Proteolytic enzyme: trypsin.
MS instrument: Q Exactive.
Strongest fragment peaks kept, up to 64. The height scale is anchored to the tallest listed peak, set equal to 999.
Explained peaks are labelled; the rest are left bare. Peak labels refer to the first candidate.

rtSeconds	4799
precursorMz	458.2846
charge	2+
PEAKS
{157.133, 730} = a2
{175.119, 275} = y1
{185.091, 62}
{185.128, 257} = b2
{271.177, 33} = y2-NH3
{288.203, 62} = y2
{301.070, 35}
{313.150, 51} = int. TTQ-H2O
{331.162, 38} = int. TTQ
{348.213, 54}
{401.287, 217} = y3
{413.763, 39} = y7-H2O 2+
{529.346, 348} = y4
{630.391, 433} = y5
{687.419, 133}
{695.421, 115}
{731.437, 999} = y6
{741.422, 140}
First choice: ALTTQLIR - 99%
Theoretical neutral mass: 914.5549 Da | Precursor error: -0.3 ppm | Matched intensity: 87% | Order not fixed by the main ion series: A1-L2